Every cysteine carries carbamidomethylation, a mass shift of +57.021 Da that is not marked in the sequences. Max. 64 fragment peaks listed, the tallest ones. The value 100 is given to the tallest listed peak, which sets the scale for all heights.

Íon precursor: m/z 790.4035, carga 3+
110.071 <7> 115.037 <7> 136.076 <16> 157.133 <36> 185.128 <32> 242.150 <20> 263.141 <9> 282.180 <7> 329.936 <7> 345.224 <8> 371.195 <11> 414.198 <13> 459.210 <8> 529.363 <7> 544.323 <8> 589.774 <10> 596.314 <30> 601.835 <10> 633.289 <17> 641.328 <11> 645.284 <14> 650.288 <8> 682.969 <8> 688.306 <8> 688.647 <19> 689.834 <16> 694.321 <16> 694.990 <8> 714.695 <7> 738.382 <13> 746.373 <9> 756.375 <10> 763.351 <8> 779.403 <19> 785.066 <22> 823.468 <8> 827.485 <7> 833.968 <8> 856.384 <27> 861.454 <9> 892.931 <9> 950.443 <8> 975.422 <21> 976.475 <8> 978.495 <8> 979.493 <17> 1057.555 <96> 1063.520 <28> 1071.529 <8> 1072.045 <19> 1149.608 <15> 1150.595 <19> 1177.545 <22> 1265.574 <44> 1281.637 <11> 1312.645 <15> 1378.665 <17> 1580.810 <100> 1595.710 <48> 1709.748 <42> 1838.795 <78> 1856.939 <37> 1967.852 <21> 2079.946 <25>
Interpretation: NLDAVHDITVAYPHNIPQSEK(+8) (0.60)
Neutral mass: 2368.189 Da
Assignments: 1057.555 [y9], 1856.939 [y16], 596.314 [y5], 633.289 [b6-NH3], 979.493 [b9], 136.076 [immonium Y], 1312.645 [b12], 1149.608 [b11], 414.198 [b4], 371.195 [y3], 746.373 [y13++], 1071.529 [y19++], 978.495 [y17++], 714.695 [y19+++], 110.071 [immonium H]

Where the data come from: Taxonomy: Homo sapiens. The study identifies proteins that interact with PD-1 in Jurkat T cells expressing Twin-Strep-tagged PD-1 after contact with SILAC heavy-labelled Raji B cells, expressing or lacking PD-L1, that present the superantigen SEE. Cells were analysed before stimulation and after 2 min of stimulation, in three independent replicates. Experimental condition: strain: Jurkat T cells with heavy-labelled Raji B cells; material: PD-1-OST affinity-purified complexes from cell lysate; extract: Strep-Tactin affinity purification. Digestion enzyme: trypsin. Instrument of acquisition: Orbitrap Fusion Lumos. Processing: isotope clusters collapsed and converted to charge 1; other peaks left as measured.